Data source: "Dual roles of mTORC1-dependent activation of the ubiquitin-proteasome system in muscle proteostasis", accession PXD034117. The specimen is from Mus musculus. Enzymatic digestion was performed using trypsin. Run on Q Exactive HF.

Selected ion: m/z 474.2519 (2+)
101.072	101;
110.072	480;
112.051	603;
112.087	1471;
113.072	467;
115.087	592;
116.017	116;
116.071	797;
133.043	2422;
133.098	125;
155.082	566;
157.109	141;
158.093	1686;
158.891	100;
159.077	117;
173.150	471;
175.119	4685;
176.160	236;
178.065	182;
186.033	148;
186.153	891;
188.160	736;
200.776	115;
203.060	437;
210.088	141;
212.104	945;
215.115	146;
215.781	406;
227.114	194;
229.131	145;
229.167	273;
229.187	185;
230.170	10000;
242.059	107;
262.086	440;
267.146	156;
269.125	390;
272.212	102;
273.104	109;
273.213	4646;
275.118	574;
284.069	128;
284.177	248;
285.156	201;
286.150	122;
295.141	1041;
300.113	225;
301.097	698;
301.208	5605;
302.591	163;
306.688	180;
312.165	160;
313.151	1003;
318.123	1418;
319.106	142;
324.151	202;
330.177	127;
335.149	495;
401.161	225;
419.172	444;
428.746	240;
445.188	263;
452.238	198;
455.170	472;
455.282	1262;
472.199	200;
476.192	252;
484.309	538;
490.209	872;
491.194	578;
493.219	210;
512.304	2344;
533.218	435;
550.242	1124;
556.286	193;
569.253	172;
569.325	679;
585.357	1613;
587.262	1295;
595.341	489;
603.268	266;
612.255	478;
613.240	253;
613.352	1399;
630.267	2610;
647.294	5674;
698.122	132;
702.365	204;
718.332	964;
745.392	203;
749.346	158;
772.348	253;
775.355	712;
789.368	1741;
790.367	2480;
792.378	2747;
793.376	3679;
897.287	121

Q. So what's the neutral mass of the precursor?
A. In daltons, 946.489, from (m/z − 1.00728) × 2.

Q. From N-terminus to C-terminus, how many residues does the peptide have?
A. It contains 7 residues.

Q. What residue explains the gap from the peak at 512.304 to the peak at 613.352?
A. It works out to 101.048, which fits threonine (T) (residue mass 101.048).

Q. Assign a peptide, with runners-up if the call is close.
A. [+229.1629]-APGGTC[+57.0215]R, firm, 99%

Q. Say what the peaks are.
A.
- imm(R-17), 112.087
- imm(C(cam)), 133.043
- PG internal, 155.082
- y1-18, 157.109
- y1-17, 158.093
- GT internal, 159.077
- y1, 175.119
- PGG internal, 212.104
- intact tag, 230.170
- TC[+57.0215] internal, 262.086
- a1, 273.213
- GTC[+57.0215]-18 internal, 301.097
- b1, 301.208
- PGGT internal, 313.151
- y2-17, 318.123
- GTC[+57.0215] internal, 319.106
- y6^2+, 324.151
- y2, 335.149
- y3-17, 419.172
- b3, 455.282
- y4-17, 476.192
- a4, 484.309
- y4, 493.219
- b4, 512.304
- y5-17, 533.218
- y5, 550.242
- a5, 585.357
- b5-18, 595.341
- b5, 613.352
- y6-17, 630.267
- y6, 647.294

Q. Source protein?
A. Myomesin-3 (Myom3, A2ABU4), residues 426 to 432.

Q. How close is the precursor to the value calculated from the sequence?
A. The mass error is +3.7 ppm, as the calculated m/z is 474.2501.

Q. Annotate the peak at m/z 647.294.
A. Peak m/z 647.294 -> y6: the last 6 residues (PGGTCR), charge 1+.